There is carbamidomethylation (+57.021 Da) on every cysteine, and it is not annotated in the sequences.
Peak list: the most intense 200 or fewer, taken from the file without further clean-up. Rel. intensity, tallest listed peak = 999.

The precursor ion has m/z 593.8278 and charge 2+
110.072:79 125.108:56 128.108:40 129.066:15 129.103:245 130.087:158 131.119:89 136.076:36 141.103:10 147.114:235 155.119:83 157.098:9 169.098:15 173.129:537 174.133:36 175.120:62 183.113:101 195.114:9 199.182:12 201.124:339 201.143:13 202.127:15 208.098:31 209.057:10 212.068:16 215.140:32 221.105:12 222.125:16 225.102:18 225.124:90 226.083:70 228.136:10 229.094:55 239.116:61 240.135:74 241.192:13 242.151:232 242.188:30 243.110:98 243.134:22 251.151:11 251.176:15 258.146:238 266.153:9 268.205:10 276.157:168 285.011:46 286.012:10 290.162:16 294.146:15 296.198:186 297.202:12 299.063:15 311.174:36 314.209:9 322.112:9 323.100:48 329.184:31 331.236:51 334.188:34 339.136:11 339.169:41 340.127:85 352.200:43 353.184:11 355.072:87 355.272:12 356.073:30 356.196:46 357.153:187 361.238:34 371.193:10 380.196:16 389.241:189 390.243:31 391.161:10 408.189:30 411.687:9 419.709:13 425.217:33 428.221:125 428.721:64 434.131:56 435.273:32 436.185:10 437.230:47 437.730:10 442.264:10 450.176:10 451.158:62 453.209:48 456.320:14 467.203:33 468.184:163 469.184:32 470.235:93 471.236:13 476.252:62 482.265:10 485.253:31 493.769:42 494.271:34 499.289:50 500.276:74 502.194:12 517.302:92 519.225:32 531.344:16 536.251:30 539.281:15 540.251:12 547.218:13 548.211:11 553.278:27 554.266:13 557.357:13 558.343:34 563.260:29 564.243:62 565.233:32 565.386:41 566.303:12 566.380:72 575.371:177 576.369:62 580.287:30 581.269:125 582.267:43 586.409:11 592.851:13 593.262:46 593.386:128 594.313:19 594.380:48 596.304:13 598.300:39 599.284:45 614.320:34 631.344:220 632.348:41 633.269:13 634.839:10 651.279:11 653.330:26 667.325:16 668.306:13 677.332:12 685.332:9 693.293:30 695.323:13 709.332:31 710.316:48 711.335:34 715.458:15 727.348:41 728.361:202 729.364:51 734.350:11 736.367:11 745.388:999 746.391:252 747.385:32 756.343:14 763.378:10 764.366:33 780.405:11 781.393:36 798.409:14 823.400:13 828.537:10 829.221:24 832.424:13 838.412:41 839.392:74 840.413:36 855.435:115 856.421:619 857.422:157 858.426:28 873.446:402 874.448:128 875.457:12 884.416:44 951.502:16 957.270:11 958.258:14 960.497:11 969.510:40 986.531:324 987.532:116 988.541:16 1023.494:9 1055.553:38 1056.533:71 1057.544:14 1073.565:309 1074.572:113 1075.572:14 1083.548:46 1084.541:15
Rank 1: LSLQNNQLEK (prob. 99%)
Modifications: none | Theoretical neutral mass: 1185.6354 Da | Precursor mass error: +4.8 ppm | Backbone bonds with an ion: 9 of 9 | Protein's organism: Homo sapiens | Order taken from the database: none
What each peak is:
147.114 y1
276.157 y2
389.241 y3
517.302 y4
631.344 y5
745.388 y6
873.446 y7
437.230 y7 2+
986.531 y8
493.769 y8 2+
1073.565 y9
201.124 b2
314.209 b3
442.264 b4
798.409 b7
129.103 y1-H2O
130.087 y1-NH3
258.146 y2-H2O
499.289 y4-H2O
500.276 y4-NH3
614.320 y5-NH3
728.361 y6-NH3
855.435 y7-H2O
856.421 y7-NH3
428.221 y7-H2O 2+
969.510 y8-NH3
485.253 y8-NH3 2+
1055.553 y9-H2O
1056.533 y9-NH3
183.113 b2-H2O
296.198 b3-H2O
539.281 b5-NH3
653.330 b6-NH3
780.405 b7-H2O
781.393 b7-NH3
173.129 a2
215.140 LE-CO internal
225.124 LE-H2O internal
229.094 NN internal
242.151 LQ internal
243.110 QN internal
243.134 LE internal
311.174 SLQ-H2O internal
329.184 SLQ internal
353.184 QLE-H2O internal
356.196 LQN internal
357.153 QNN internal
371.193 QLE internal
470.235 LQNN internal
174.133 a2 isotope
202.127 b2 isotope
297.202 b3-H2O isotope
390.243 y3 isotope
428.721 y7-H2O 2+ isotope
437.730 y7 2+ isotope
471.236 LQNN internal isotope
494.271 y8 2+ isotope
632.348 y5 isotope
729.364 y6-NH3 isotope
746.391 y6 isotope
857.422 y7-NH3 isotope
858.426 y7-NH3 2nd isotope
874.448 y7 isotope
875.457 y7 2nd isotope
987.532 y8 isotope
988.541 y8 2nd isotope
1057.544 y9-NH3 isotope
1074.572 y9 isotope
1075.572 y9 2nd isotope

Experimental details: Organism: Homo sapiens. Fragmentation = HCD.